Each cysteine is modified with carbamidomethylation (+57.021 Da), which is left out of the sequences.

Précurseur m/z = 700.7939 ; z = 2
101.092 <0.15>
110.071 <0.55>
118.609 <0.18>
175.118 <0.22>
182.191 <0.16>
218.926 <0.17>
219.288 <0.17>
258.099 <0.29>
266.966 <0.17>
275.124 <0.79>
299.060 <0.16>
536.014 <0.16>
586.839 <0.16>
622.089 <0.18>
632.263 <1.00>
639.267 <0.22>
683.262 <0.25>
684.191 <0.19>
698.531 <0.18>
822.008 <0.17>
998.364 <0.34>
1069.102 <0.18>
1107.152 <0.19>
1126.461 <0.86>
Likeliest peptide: HHKDEDEGYDR
Estimated probability: 0.99
Theoretical neutral mass: 1399.5753 Da
Explained intensity: 56%
Neutral mass: 1399.573 Da
Stretches of unproven order: D4-D6, E7-D10
Peak identities:
mz,ion
632.263,y10²⁺
1126.461,y9
275.124,b2
110.071,imm(H)
998.364,y8
175.118,y1
639.267,y5

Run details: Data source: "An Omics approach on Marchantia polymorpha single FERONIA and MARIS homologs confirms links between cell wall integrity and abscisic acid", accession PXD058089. The sample was prepared from Marchantia polymorpha. The sample: run type: fraction series; material: thallus with rhizoids; pooled conditions: Tak-1, Tak-2, Mpfer-1, Mpmri-1; extract: strong cation exchange fractionation; fraction: SCX fraction 8. Proteolysis: trypsin. Run on Q Exactive Plus, fragmented with HCD.